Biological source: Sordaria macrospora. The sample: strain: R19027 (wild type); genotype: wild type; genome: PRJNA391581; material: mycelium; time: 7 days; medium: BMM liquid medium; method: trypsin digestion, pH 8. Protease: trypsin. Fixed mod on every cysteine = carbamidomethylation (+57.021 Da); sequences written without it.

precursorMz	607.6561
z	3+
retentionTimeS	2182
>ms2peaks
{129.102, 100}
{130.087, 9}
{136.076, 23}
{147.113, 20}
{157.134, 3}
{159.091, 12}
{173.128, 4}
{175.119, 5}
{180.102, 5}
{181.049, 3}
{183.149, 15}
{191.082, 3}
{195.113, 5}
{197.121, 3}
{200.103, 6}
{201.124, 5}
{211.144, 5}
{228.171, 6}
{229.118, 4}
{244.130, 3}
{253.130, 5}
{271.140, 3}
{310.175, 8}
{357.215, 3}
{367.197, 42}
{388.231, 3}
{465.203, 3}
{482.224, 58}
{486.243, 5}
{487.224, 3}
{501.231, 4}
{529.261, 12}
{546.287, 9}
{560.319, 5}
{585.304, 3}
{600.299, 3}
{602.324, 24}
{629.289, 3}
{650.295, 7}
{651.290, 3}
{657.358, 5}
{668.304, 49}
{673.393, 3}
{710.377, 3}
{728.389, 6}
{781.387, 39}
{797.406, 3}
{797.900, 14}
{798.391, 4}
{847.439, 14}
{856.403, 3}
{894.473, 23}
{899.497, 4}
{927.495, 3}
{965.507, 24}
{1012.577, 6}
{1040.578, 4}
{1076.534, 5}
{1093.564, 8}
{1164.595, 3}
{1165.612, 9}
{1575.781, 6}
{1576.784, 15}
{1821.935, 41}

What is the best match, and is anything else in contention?
KVEGDKAQALLWN[+0.9840]GYK (firm)

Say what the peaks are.
- y1-H2O, 129.102
- y1-NH3, 130.087
- immonium Y, 136.076
- y1, 147.113
- immonium W, 159.091
- int(AQ), 200.103
- int(VE-CO), 201.124
- b2-NH3, 211.144
- b2, 228.171
- int(VE), 229.118
- int(DK), 244.130
- int(AQA), 271.140
- y2, 310.175
- b3, 357.215
- y3, 367.197
- y4-NH3, 465.203
- y4, 482.224
- b5, 529.261
- b6, 657.358
- y5, 668.304
- b7-H2O, 710.377
- b7, 728.389
- y6, 781.387
- y14²⁺, 797.406
- y7, 894.473
- a9, 899.497
- b9, 927.495
- y8, 965.507
- a10, 1012.577
- b10, 1040.578
- y9-NH3, 1076.534
- y9, 1093.564
- y10, 1164.595
- y14-H2O, 1575.781
- y14-NH3, 1576.784

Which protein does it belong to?
Autophagy-related protein 27 (SMACR_07783, A0A8S8ZI10), residues 223 to 238.

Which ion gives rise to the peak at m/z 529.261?
For m/z 529.261, the assignment is b5: the first 5 residues (KVEGD), charge 1+.